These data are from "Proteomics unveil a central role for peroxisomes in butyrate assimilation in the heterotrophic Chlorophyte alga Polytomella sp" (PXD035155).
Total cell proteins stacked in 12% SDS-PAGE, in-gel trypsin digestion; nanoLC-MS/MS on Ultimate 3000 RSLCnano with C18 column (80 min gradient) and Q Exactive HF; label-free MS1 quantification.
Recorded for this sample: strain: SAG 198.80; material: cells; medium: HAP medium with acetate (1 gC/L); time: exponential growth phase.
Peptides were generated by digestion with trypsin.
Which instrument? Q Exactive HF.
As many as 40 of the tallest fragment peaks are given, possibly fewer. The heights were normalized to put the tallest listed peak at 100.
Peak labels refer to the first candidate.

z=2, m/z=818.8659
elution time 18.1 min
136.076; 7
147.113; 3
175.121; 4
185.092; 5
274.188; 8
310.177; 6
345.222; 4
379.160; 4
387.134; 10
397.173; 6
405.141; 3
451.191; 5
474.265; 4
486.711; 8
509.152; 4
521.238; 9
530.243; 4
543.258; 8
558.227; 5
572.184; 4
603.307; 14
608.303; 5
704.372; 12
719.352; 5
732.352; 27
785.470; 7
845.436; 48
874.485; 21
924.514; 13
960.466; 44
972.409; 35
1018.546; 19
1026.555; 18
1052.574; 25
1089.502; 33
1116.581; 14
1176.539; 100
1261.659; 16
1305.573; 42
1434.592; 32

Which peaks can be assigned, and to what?
175.12 (y1); 185.09 (b2-H2O); 345.22 (y3); 474.27 (y4); 603.31 (y5); 732.35 (y6); 845.44 (y7); 960.47 (y8); 1089.50 (y9); 1176.54 (y10); 1305.57 (y11)

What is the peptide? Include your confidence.
TTEESEDLEEEVAR
Match confidence: very strong, 99%

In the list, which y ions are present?
y1, y3, y4, y5, y6, y7, y8, y9, y10 and y11.

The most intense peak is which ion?
The identity of the m/z 1176.539 peak is y10: the last 10 residues (SEDLEEEVAR), charge 1+.